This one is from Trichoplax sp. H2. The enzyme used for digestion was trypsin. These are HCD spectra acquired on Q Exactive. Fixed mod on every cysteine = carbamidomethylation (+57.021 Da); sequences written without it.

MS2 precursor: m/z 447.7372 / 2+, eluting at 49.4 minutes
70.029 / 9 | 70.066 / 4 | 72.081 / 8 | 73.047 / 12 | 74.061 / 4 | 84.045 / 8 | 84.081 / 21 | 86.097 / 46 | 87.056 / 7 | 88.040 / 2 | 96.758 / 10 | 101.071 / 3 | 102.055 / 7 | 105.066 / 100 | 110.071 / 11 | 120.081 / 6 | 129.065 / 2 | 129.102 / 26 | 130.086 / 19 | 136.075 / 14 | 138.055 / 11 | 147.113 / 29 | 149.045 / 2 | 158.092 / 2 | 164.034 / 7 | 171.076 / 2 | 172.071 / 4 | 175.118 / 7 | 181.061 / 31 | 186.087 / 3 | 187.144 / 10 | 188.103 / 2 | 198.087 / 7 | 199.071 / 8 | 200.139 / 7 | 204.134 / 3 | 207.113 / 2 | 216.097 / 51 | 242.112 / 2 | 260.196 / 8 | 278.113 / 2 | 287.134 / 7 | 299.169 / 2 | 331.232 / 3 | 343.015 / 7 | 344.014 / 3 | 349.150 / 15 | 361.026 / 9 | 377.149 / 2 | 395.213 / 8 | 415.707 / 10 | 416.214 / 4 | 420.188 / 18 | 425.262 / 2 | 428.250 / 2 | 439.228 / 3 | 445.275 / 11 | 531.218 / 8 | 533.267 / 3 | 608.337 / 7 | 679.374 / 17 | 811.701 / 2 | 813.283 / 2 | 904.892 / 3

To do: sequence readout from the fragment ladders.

The precursor has m/z 447.7372 and charge 2+, which gives a neutral mass of 893.460 Da.

Series: y; read from: C-terminus; start: water plus a proton (19.018):
y1 147.113: +128.095 = K
y2 260.196: +113.083 = L/I
y3 331.232: +71.036 = A
y4 445.275: +114.043 = N
y5 608.337: +163.062 = Y
y6 679.374: +71.037 = A
From: last y ion; to: whole peptide (MH+); difference: 215.09 = perhaps N + T, or Q + S (order unknown)

We read the b series from the N-terminus, starting from a proton (1.007):
b2 216.097: +215.090 = perhaps N + T, or Q + S (order unknown)
b3 287.134: +71.037 = A

Result: (215.090 Da)AYNALK, incomplete where a mass is shown. Leu and Ile weigh the same, so both are written L.

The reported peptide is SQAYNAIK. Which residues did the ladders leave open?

215.090: SQ, 215.091 by calculation
Its calculated mass is 893.461 Da, and the precursor gives 893.460.

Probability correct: 0.99
Interpreted peaks: y1 = 147.113, y2 = 260.196, y3 = 331.232, y4 = 445.275, y5 = 608.337, y6 = 679.374, b2 = 216.097, b3 = 287.134, y1-H2O = 129.102, y1-NH3 = 130.086, y4-NH3 = 428.250, b2-H2O = 198.087, b2-NH3 = 199.071, a2 = 188.103, prec-NH3 2+ = 439.228, internal NAI = 299.169, internal AYN = 349.150, internal AYNA = 420.188, Imm-Q-NH3 = 84.045, Imm-K-NH3 = 84.081, Imm-L/I = 86.097, Imm-N = 87.056, Imm-Q = 101.071, Imm-Y = 136.075